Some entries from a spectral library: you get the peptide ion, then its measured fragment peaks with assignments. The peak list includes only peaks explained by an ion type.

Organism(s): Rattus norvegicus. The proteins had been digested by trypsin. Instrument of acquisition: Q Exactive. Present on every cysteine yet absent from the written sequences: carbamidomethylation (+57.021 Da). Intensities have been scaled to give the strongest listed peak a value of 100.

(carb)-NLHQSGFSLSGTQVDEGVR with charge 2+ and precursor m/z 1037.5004
<pre>
- 1538.743 ... 100 <y(15)>
- 1666.798 ... 60 <y(16)>
- 460.249 ... 49 <y(4)>
- 1451.708 ... 48 <y(14)>
- 1803.879 ... 32 <y(17)>
- 408.198 ... 32 <b(3)>
- 1247.617 ... 31 <y(12)>
- 1047.505 ... 29 <y(10)>
- 266.125 ... 24 <HQ internal>
- 175.118 ... 21 <y(1)>
- 1649.796 ... 20 <y(16)-NH3>
- 1160.583 ... 18 <y(11)>
- 575.281 ... 14 <y(5)>
- 331.210 ... 13 <y(3)>
- 380.205 ... 11 <a(3)>
- 536.259 ... 11 <b(4)>
- 158.055 ... 9 <b(1)>
- 960.483 ... 9 <y(9)>
- 623.292 ... 8 <b(5)>
- 391.171 ... 8 <b(3)-NH3>
- 519.235 ... 8 <b(4)-NH3>
- 1029.492 ... 6 <y(10)-H2O>
- 251.150 ... 4 <LH internal>
</pre>
Probability correct: 0.90

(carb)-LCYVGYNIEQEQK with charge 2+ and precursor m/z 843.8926
<pre>
- 317.128 ... 100 <b(2)>
- 1108.529 ... 90 <y(9)>
- 136.076 ... 48 <Imm-Y>
- 133.043 ... 43 <Imm-C(cam)>
- 1207.591 ... 36 <y(10)>
- 480.191 ... 33 <b(3)>
- 888.437 ... 24 <y(7)>
- 661.317 ... 24 <y(5)>
- 129.103 ... 21 <a(1)>
- 1370.662 ... 19 <y(11)>
- 157.097 ... 17 <b(1)>
- 296.107 ... 16 <CY-CO internal>
- 579.258 ... 15 <b(4)>
- 324.101 ... 14 <CY internal>
- 532.273 ... 13 <y(4)>
- 386.204 ... 13 <y(3)-H2O>
- 404.214 ... 12 <y(3)>
- 258.146 ... 11 <y(2)-NH3>
- 275.171 ... 10 <y(2)>
- 147.113 ... 8 <y(1)>
- 1051.505 ... 8 <y(8)>
- 130.086 ... 7 <y(1)-NH3>
- 289.133 ... 7 <a(2)>
</pre>
Probability correct: 0.90

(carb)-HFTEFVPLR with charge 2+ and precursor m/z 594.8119
<pre>
- 861.482 ... 100 <y(7)>
- 1008.550 ... 93 <y(8)>
- 110.072 ... 77 <Imm-H>
- 181.072 ... 53 <b(1)>
- 760.434 ... 50 <y(6)>
- 153.077 ... 46 <a(1)>
- 631.392 ... 43 <y(5)>
- 385.255 ... 34 <y(3)>
- 368.229 ... 28 <y(3)-NH3>
- 175.119 ... 25 <y(1)>
- 86.097 ... 19 <Imm-L/I>
- 484.325 ... 17 <y(4)>
- 120.081 ... 17 <Imm-F>
- 328.140 ... 13 <b(2)>
- 843.467 ... 7 <y(7)-H2O>
</pre>
Probability correct: 0.90

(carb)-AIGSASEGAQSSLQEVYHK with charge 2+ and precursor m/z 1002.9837
<pre>
- 1346.667 ... 100 <y(12)>
- 1562.740 ... 91 <y(14)>
- 1090.550 ... 60 <y(9)>
- 1777.839 ... 55 <y(17)>
- 285.154 ... 49 <b(3)>
- 354.176 ... 44 <b(4)-H2O>
- 425.214 ... 42 <b(5)-H2O>
- 1218.604 ... 42 <y(10)>
- 1475.708 ... 41 <y(13)>
- 447.236 ... 40 <y(3)>
- 228.134 ... 38 <b(2)>
- 1201.585 ... 32 <y(10)-NH3>
- 284.172 ... 27 <y(2)>
- 1289.633 ... 24 <y(11)>
- 1633.765 ... 24 <y(15)>
- 546.307 ... 22 <y(4)>
- 1890.913 ... 22 <y(18)>
- 675.348 ... 20 <y(5)>
- 1328.653 ... 18 <y(12)-H2O>
- 372.187 ... 18 <b(4)>
- 916.483 ... 17 <y(7)>
- 301.129 ... 16 <YH internal>
- 274.103 ... 15 <SEG internal>
- 786.381 ... 15 <y(6)-NH3>
- 1457.687 ... 15 <y(13)-H2O>
- 1720.792 ... 14 <y(16)>
- 266.161 ... 14 <y(2)-H2O>
- 803.401 ... 14 <y(6)>
- 258.145 ... 13 <IGS internal>
- 1759.819 ... 13 <y(17)-H2O>
- 1072.521 ... 10 <y(9)-H2O>
- 443.227 ... 8 <b(5)>
</pre>
Probability correct: 0.90